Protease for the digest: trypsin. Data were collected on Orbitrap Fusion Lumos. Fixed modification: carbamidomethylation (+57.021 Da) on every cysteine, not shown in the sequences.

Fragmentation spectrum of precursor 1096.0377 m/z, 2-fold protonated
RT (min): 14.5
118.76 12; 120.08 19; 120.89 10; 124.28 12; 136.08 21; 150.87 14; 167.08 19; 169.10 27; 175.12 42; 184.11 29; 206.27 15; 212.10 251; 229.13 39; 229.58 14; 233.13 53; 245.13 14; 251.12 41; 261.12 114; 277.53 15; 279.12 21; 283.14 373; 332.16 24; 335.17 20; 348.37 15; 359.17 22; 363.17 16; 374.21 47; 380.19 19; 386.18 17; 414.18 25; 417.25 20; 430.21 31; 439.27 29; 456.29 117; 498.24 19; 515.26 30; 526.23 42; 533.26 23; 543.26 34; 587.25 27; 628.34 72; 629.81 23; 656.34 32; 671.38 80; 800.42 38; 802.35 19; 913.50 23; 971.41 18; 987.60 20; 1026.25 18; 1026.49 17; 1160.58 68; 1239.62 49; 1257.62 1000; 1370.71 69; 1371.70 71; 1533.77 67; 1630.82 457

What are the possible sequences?
MFPNAPYLPSCLESQPAIR
Confidence in the match: 0.99
Runners-up: none

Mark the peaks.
{"imm(F)": 120.08, "imm(Y)": 136.08, "int. AP": 169.10, "y_1": 175.12, "int. PN-CO": 184.11, "int. PN": 212.10, "int. PY-CO": 233.13, "int. FP": 245.13, "a_2": 251.12, "int. PY": 261.12, "b_2": 279.12, "int. PNA": 283.14, "int. APY": 332.16, "int. FPN": 359.17, "int. PYL": 374.21, "int. FPNA": 430.21, "y_4-NH3": 439.27, "y_4": 456.29, "int. PNAPY": 543.26, "int. PSCLE": 587.25, "y_6": 671.38, "y_7": 800.42, "y_8": 913.50, "y_10": 1160.58, "y_11-H2O": 1239.62, "y_11": 1257.62, "y_12": 1370.71, "y_13": 1533.77, "y_14": 1630.82}

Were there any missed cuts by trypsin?
The peptide contains none.